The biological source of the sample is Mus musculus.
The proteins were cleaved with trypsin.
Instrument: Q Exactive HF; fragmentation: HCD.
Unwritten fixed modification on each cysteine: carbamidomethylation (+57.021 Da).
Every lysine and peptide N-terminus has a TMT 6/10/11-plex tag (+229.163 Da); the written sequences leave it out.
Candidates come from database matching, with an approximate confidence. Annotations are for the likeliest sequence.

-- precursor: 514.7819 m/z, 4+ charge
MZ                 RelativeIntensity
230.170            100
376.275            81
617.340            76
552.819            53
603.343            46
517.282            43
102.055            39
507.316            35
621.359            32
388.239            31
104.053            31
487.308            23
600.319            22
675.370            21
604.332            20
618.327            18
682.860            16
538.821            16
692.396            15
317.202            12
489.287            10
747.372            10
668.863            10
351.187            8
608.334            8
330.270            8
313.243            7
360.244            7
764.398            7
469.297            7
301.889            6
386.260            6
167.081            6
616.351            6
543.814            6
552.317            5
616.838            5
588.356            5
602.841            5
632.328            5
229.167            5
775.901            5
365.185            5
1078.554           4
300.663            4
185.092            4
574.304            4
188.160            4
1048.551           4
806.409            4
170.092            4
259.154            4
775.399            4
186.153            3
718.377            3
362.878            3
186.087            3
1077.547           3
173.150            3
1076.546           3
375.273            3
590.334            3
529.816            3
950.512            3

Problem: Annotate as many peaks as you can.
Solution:
mz,ion
376.28,y1
507.32,y2
621.36,y3
692.40,y4
317.20,b1
388.24,b2
517.28,b3
618.33,b4
747.37,b5
552.82,b6++
617.34,b7++
682.86,b8++
718.38,b9++
775.40,b10++
604.33,y3-NH3
675.37,y4-NH3
806.41,y5-NH3
600.32,b4-H2O
543.81,b6-H2O++
608.33,b7-H2O++
360.24,a2
489.29,a3
590.33,a4
186.09,int. AN
469.30,int. EK-H2O
487.31,int. EK
588.36,int. TEK
616.35,int. EKE
102.06,imm. E
104.05,imm. M
230.17,tag ion
775.90,b10++ isotope

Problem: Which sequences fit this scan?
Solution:
1) SAETEKEMANMK [99%]

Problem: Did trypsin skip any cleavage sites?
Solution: No cut occurred after K6, so the count is 1.

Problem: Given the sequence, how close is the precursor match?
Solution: Taking 514.7810 as the calculated m/z, the error equals +1.7 ppm.

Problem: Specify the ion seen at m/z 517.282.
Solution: m/z: 517.282 | Ion: b3 | Description: the first 3 residues (SAE), charge 1+